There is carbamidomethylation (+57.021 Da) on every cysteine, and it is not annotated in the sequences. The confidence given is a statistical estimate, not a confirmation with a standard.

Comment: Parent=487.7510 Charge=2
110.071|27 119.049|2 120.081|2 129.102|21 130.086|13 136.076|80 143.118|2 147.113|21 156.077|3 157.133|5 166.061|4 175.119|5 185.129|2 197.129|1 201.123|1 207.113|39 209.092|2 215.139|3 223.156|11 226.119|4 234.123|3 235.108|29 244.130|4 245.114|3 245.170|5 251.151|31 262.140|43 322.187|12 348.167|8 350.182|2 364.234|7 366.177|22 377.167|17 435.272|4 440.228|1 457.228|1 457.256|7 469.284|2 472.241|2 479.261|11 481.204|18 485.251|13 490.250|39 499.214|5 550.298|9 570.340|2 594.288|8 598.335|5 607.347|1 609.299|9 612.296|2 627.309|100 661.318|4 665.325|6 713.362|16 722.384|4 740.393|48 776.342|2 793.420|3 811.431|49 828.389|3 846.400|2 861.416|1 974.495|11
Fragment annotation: 147.113 y1; 262.140 y2; 377.167 y3; 490.250 y4; 627.309 y5; 740.393 y6; 811.431 y7; 235.108 b2; 485.251 b4; 598.335 b5; 713.362 b6; 828.389 b7; 129.102 y1-H2O; 130.086 y1-NH3; 244.130 y2-H2O; 245.114 y2-NH3; 472.241 y4-H2O; 609.299 y5-H2O; 722.384 y6-H2O; 793.420 y7-H2O; 234.123 b4-H2O^2; 207.113 a2; 457.256 a4; 570.340 a5; 974.495 precursor; 157.133 internal AI-CO; 185.129 internal AI; 223.156 internal IH-CO; 251.151 internal IH; 322.187 internal AIH; 364.234 internal IHL; 366.177 internal HLD; 435.272 internal AIHL; 479.261 internal IHLD; 481.204 internal HLDD; 110.071 imm(H); 136.076 imm(Y)
Best hit: YAIHLDDK (0.99)
Chemical formula: C44H67N11O14; Monoisotopic mass: 973.4869 Da; Precursor mass error: +0.6 ppm; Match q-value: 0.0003; Neutral mass: 973.487 Da

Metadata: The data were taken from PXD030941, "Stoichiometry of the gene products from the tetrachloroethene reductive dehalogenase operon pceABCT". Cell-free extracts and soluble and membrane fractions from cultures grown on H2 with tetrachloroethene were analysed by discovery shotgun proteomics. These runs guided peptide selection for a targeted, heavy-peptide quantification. The digest was prepared with trypsin. Spectra were acquired on Orbitrap Exploris 480.